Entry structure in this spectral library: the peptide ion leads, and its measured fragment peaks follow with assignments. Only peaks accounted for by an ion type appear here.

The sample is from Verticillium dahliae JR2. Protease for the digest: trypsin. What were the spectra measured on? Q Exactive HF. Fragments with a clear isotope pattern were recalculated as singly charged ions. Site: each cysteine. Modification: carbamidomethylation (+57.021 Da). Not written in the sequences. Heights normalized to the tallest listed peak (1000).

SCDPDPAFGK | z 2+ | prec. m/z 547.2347
84.081/60 [immonium K-NH3];
120.080/48 [immonium F];
129.103/178 [y1-H2O];
147.113/60 [y1];
204.134/191 [y2];
220.075/151 [a2];
248.070/233 [b2];
316.165/43 [internal PAF];
328.113/47 [internal DPD];
351.202/207 [y3];
363.096/84 [b3];
381.175/55 [internal PDPA];
519.292/1000 [y5];
731.372/488 [y7];
846.397/104 [y8]
Chance of being right: 0.99

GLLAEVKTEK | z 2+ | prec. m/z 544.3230
84.045/66 [immonium E-H2O];
84.082/87 [immonium K-NH3];
86.097/1000 [immonium L/I];
102.056/58 [immonium E];
129.102/232 [y1-H2O];
130.087/63 [y1-NH3];
143.118/598 [a2];
147.113/121 [y1];
157.134/92 [internal LA-CO];
171.113/316 [b2];
185.129/90 [internal LA];
201.087/47 [internal AE];
228.171/67 [internal VK];
258.144/19 [y2-H2O];
284.197/183 [b3];
300.155/19 [internal AEV];
314.171/48 [internal LAE];
355.233/17 [b4];
359.192/19 [y3-H2O];
377.201/67 [y3];
402.731/19 [y7++];
459.269/17 [y8++];
505.301/89 [y4];
604.368/127 [y5];
715.396/27 [y6-H2O];
733.411/160 [y6];
804.449/324 [y7];
917.519/74 [y8]
Chance of being right: 0.99

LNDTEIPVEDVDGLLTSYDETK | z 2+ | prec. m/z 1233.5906
228.134/121 [b2];
230.077/110 [internal ND];
231.098/186 [internal TE];
326.171/122 [internal PVE];
328.113/176 [internal DTE-H2O];
343.161/228 [b3];
344.182/243 [internal TEI];
346.124/195 [internal DTE];
426.197/112 [b4-H2O];
427.182/98 [b4-NH3];
441.199/186 [internal PVED];
444.208/124 [b4];
459.210/101 [internal DTEI];
460.166/305 [internal NDTE];
492.226/105 [y4];
555.240/317 [b5-H2O];
556.228/255 [b5-NH3];
573.251/627 [b5];
655.294/234 [y5];
658.339/121 [a6];
668.323/108 [b6-H2O];
669.313/165 [b6-NH3];
686.336/183 [b6];
742.326/256 [y6];
843.374/362 [y7];
956.456/292 [y8];
1126.562/525 [y10];
1241.592/208 [y11];
1780.851/1000 [y16];
1893.918/132 [y17]
Chance of being right: 0.98

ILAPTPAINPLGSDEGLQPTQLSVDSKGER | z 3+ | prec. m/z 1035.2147
227.176/429 [b2];
252.135/49 [internal APT-H2O];
270.144/76 [internal APT];
282.181/86 [internal LAP];
298.212/120 [b3];
309.157/44 [internal QPT-H2O];
327.166/45 [internal QPT];
361.183/87 [y3];
367.197/96 [internal APTP];
396.223/133 [internal PAIN];
480.284/54 [internal PTPAI];
576.309/305 [y5];
594.326/89 [internal PTPAIN];
691.339/107 [y6];
790.403/67 [y7];
877.436/231 [y8];
990.525/153 [y9];
1118.576/78 [y10];
1316.681/1000 [y12];
1403.701/108 [y27++];
1426.721/85 [y13-H2O];
1427.697/52 [y13-NH3];
1444.738/57 [y13];
1614.833/72 [y15];
2002.948/101 [y19];
2213.108/182 [y21];
2608.318/310 [y25];
2877.434/40 [y28]
Chance of being right: 0.99

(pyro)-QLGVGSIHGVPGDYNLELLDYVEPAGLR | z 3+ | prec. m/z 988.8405
243.134/66 [internal LE];
270.109/46 [internal PGD];
342.202/51 [internal LLD];
496.291/40 [y5-NH3];
513.315/551 [y5];
547.214/207 [internal PGDYN];
624.342/38 [y6-H2O];
642.359/279 [y6];
660.297/87 [internal PGDYNL];
741.427/288 [y7];
775.411/78 [b8];
832.431/163 [b9];
903.510/57 [a10];
904.491/368 [y8];
931.500/1000 [b10];
1019.516/516 [y9];
1132.598/268 [y10];
1200.592/140 [b13];
1245.691/74 [y11];
1363.671/86 [b14];
1374.725/82 [y12];
1477.697/167 [b15];
1590.789/238 [b16];
1719.848/37 [b17]
Chance of being right: 0.99

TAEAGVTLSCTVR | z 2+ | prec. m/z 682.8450
102.055/62 [immonium E];
145.097/679 [a2];
155.081/70 [b2-H2O];
173.092/866 [b2];
175.119/139 [y1];
183.076/62 [internal AE-H2O];
183.113/22 [internal VT-H2O];
201.087/235 [internal AE];
201.123/22 [internal VT];
258.108/58 [internal EAG];
272.123/65 [internal AEA];
274.187/49 [y2];
284.123/74 [b3-H2O];
302.135/365 [b3];
329.182/78 [internal AGVT];
355.160/42 [b4-H2O];
373.171/64 [b4];
375.235/24 [y3];
412.182/99 [b5-H2O];
430.192/62 [b5];
511.248/27 [b6-H2O];
535.264/105 [y4];
622.296/384 [y5];
735.382/270 [y6];
836.430/1000 [y7];
935.497/213 [y8];
992.521/583 [y9];
1063.555/442 [y10];
1192.593/136 [y11]
Chance of being right: 0.99